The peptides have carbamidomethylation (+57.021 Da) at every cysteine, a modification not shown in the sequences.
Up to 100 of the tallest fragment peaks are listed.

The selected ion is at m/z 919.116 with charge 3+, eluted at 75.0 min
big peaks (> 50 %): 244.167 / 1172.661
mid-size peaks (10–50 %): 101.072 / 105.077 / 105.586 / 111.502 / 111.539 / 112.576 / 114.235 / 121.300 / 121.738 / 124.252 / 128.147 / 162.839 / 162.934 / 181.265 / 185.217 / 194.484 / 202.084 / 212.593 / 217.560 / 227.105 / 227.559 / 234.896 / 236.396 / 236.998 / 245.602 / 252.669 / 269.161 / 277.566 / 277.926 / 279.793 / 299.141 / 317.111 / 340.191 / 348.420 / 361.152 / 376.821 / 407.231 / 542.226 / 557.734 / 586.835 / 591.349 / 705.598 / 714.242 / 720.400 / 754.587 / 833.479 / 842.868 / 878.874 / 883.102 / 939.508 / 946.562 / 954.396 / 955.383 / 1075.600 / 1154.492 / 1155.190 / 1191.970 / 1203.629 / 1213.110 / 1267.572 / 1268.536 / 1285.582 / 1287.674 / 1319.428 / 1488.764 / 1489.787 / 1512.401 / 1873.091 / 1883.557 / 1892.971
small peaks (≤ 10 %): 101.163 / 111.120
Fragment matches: 244.167: y2 +PK, 407.231: y3 +Y, 591.349: y5 +AL, 720.400: y6 +E, 833.479: y7 +L, 946.562: y8 +L, 1075.600: y9 +E, 1172.661: y10 +P, 586.835: y10++, 1287.674: y11 +D, 1488.764: y13 +SN, 542.226: b4, 954.396: b7 +PWE, 1154.492: b9 +Q(deam)A, 1267.572: b10 +I, 299.141: a2, 202.084: int. SN, 227.105: int. PE, 317.111: int. SND, 340.191: int. PEL, 101.072: imm. Q
Peptide candidates:
1. YYQSPWEQ(deam)AISNDPELLEALYPK	75%
2. YYQ(deam)SPWEQAISNDPELLEALYPK	20%
Taxon: Homo sapiens

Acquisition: Derived from Homo sapiens. The sample: clinical group: histologically normal; time: adult; material: heart; extract: basic reversed-phase peptide fractionation; method: basic reversed-phase fractionation, LTQ Orbitrap Velos; fraction: 23. Cleaved with trypsin. Dissociation method: HCD.